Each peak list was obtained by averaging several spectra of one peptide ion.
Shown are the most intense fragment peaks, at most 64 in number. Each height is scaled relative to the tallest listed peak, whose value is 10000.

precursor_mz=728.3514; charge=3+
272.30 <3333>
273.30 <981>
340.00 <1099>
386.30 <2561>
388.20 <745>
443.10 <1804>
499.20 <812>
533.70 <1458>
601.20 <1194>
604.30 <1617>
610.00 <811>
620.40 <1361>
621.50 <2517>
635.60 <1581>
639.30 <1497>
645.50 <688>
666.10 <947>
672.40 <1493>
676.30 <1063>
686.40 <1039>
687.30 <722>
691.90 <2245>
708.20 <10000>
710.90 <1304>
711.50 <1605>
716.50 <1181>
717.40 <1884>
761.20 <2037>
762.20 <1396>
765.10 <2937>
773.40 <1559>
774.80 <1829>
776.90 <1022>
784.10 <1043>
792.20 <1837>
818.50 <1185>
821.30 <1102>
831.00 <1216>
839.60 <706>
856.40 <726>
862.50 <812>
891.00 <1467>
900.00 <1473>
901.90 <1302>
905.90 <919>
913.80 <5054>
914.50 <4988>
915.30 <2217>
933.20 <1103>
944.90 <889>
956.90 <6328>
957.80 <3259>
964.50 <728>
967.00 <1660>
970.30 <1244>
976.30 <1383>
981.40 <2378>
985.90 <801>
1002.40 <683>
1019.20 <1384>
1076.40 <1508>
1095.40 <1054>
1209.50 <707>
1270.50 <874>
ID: EDIPALAQAALDDVC(cam)TGGNPR
Probability correct: 90%
Modifications: carbamidomethylation on C15
Monoisotopic mass: 2182.0324 Da
Bonds covered: 8 of 20
Protein's organism: Escherichia coli
Order taken from the database: E1-D2, P4-L6, A7-V14, T16-G17, P20-R21
Peaks accounted for: b19++ = 956.90, y18++ = 913.80, y2 = 272.30, y3 = 386.30, y7 = 761.20, b15++ = 792.20, y4 = 443.10, b6 = 639.30, y19++ = 970.30, y6 = 601.20

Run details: Species sampled: Escherichia coli. Fragmentation technique: CID. Expect fragment mass errors of up to 0.5 m/z.